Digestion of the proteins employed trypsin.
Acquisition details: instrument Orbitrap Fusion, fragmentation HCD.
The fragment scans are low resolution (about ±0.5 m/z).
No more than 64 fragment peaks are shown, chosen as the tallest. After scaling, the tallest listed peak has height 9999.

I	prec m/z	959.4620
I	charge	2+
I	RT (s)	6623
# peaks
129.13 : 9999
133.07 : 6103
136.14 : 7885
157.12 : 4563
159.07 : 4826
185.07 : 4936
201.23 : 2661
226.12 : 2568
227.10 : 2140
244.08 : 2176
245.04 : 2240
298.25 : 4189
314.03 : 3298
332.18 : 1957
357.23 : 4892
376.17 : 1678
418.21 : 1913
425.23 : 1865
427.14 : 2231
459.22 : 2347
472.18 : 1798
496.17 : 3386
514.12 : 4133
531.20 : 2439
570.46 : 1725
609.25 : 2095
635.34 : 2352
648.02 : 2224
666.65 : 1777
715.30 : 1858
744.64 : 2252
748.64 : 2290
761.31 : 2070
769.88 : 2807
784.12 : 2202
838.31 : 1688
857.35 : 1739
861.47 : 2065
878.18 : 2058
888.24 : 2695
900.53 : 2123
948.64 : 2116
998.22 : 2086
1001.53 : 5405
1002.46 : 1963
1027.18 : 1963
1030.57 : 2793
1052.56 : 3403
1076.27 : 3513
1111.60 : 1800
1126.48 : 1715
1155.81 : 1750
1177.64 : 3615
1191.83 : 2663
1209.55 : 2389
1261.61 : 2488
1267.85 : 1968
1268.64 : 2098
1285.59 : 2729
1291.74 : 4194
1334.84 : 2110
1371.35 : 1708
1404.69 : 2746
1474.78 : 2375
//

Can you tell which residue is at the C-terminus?
K = lysine.

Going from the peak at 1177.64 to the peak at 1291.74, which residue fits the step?
The residue mass of asparagine (N) is 114.04, which matches the gap of 114.10.

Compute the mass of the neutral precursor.
First m/z − 1.00728, then × 2: 1916.909 Da.

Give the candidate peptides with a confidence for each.
(pyro)-QADESLNFEEQILEAAK, firm

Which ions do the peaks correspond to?
ion	m/z
y1-H2O	129.13
y2-NH3	201.23
b3	298.25
y4	418.21
b4	427.14
b5-H2O	496.17
b5	514.12
y5	531.20
b6-H2O	609.25
b8	888.24
y9	1030.57
y10	1177.64
y11	1291.74
y12	1404.69
y13-NH3	1474.78